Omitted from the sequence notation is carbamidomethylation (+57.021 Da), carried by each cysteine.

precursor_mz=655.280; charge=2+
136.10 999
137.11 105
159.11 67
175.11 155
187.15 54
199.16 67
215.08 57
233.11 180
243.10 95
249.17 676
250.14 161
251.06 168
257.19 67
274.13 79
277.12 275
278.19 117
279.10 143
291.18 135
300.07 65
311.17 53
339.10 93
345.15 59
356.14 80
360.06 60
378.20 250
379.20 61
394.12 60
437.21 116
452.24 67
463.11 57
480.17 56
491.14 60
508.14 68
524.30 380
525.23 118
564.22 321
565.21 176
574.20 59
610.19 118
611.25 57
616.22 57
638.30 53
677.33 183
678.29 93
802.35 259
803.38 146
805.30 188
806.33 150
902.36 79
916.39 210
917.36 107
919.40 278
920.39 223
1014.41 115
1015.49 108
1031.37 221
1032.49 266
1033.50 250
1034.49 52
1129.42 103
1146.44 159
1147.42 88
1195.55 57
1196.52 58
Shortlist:
#1 YDDNFMSYVR [0.99]
Formula: C58H80N14O19S
Theoretical neutral mass: 1308.5445 Da
Bond coverage: 8 of 9
Organism: Trichodesmium erythraeum
Measured neutral mass: 1308.545 Da
Ion assignments: 524.30: y4+ | 802.35: y6+ | 1031.37: y8+ | 916.39: y7+ | 251.06: a2+ | 1146.44: y9+ | 175.11: y1+ | 803.38: y6+ iso1 | 279.10: b2+ | 525.23: y4+ iso1 | 437.21: y3+ | 1014.41: y8-NH3+ | 917.36: y7+ iso1 | 1129.42: y9-NH3+ | 1147.42: y9+ iso1 | 274.13: y2+ | 508.14: b4+ | 257.19: y2-NH3+ | 394.12: b3+ | 491.14: b4-NH3+ | 480.17: a4+

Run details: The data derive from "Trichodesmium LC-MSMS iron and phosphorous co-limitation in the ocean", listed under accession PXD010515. The sample comes from Trichodesmium erythraeum IMS101. Experimental condition: strain: IMS101. The digest was prepared with trypsin. The spectra were recorded on Orbitrap Fusion. Low-resolution MS/MS; allow 0.5 m/z on fragment masses.